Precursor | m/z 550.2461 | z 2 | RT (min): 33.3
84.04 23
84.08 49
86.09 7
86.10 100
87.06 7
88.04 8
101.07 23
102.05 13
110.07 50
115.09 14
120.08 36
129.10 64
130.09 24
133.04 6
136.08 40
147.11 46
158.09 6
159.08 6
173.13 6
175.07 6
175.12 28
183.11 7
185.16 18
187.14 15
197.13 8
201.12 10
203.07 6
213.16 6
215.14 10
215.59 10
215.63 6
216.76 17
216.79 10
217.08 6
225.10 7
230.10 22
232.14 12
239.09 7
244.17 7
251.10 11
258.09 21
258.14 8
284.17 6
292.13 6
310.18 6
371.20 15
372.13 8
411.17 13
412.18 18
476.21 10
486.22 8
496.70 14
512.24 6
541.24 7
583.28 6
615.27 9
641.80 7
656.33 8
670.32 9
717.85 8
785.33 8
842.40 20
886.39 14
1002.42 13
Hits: {"PC(+57.02)NLEDSHK": "confident"}
Monoisotopic mass: 1098.4764 Da
Bonds covered: 8 of 8
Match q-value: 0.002
Cleavage: one end was not made by the enzyme
Ions assigned:
immonium E-H2O 84.04
immonium K-NH3 84.08
immonium L/I 86.10
immonium N 87.06
immonium D 88.04
immonium E 102.05
immonium H 110.07
y1-H2O 129.10
y1-NH3 130.09
immonium C(cam) 133.04
y1 147.11
a2 230.10
b2 258.09
y2 284.17
y3 371.20
b3 372.13
y4 486.22
parent-H2O++ 541.24
y5 615.27
y7 842.40
y8 1002.42

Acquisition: Protease for the digest: trypsin. Instrument used: Q Exactive HF-X. Fragmentation used: HCD.